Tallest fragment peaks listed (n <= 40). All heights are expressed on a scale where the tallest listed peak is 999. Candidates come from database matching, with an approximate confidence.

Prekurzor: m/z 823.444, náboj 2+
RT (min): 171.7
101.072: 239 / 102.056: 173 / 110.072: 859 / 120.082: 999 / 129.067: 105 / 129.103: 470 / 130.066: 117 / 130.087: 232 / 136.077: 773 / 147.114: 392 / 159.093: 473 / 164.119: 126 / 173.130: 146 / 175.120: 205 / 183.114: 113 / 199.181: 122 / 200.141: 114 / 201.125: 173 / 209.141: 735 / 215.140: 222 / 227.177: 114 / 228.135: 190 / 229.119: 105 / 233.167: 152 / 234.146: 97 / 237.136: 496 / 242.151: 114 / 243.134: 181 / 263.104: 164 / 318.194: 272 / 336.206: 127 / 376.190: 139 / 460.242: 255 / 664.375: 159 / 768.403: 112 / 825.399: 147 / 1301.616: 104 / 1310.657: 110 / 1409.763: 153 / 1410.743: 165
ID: HVVFGEVVDGFDVVK
Estimated probability: 90%
Competing matches: none
Modifications: none
Molecular formula: C77H116N18O22
Monoisotopic mass: 1644.8512 Da
Cleavages seen: 6 of 14
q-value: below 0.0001
Species: Candida albicans
Measured neutral mass: 1644.873 Da
Annotated peaks: 102.056 imm E; 110.072 imm H; 120.082 imm F; 129.103 y1-18; 130.087 y1-17; 147.114 y1; 201.125 internal EV-28; 209.141 a2; 229.119 internal EV; 237.136 b2; 263.104 internal FD; 318.194 b3-18; 336.206 b3; 664.375 y6; 768.403 b7; 1301.616 b12; 1310.657 y12; 1409.763 y13

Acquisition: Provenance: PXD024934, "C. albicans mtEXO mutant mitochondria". Material from Candida albicans was analysed. Recorded for this sample: material: isolated mitochondria; extract: FASP trypsin digest. Digest: trypsin. MS/MS on LTQ Orbitrap Elite, fragmentation by HCD.